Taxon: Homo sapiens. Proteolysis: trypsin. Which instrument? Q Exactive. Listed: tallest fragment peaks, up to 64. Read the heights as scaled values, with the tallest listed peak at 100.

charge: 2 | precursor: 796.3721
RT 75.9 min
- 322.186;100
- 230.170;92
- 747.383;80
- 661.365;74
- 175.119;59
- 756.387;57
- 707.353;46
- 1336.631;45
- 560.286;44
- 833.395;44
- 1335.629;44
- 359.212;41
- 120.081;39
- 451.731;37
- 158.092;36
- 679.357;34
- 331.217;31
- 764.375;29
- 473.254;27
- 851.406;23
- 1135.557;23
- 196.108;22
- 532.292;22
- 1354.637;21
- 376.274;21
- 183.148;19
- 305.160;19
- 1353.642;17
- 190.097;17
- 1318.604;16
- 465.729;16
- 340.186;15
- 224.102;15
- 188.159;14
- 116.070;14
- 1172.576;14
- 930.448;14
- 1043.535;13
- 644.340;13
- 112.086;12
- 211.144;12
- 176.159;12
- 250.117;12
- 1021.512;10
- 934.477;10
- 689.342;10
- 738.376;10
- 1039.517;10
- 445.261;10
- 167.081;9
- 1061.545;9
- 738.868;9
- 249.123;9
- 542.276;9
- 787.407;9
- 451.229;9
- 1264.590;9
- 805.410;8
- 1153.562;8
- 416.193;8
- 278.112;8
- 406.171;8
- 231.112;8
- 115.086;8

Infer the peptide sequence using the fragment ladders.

The precursor has m/z 796.3721 and charge 2+, which gives a neutral mass of 1590.730 Da.

The y ions, taken from the C-terminus, build up from water plus a proton (19.018):
y1 175.119: +156.101 = R
y2 322.186: +147.067 = F
y3 451.229: +129.043 = E
y5 661.365: +210.136 = a mass that would fit L/I + P
What remains between the final y ion and the whole peptide (MH+)? 930.37 = a gap that this step does not resolve

b ions in order from the N-terminus, measured from a proton (1.007):
b1 359.212: +358.205 = E with the terminal +229.16
b2 473.254: +114.042 = N
b3 560.286: +87.032 = S
b4 707.353: +147.067 = F
b5 764.375: +57.022 = G

b 764.375 plus y 661.365 differs from the neutral mass plus two protons by 167.00 = S(+79.97)

Partial sequence: [TMT6plex]-ENSFGS[Phospho](210.136 Da)EFR.

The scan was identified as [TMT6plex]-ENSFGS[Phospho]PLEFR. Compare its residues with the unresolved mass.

The gap of 210.136 is PL, calculated 210.137.
Its calculated mass is 1590.728 Da, and the precursor gives 1590.730.

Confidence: almost certain, 99%
Peak labels:
322.186 y2
230.170 cleaved tag
747.383 precursor-H3PO4²⁺
661.365 y5
175.119 y1
707.353 b4
560.286 b3
833.395 b6-H3PO4
359.212 b1
120.081 immonium F
158.092 y1-NH3
679.357 a4
331.217 a1
764.375 b5
473.254 b2
1135.557 y10-H3PO4
532.292 a3
183.148 int(PL-CO)
305.160 y2-NH3
340.186 int(PLE)
1172.576 b9-H3PO4
930.448 b7-H3PO4
1043.535 b8-H3PO4
644.340 y5-NH3
112.086 immonium R-NH3
211.144 int(PL)
1021.512 y9-H3PO4
934.477 y8-H3PO4
689.342 b4-H2O
445.261 a2
542.276 b3-H2O
787.407 y7-H3PO4
451.229 y3
406.171 y6-NH3²⁺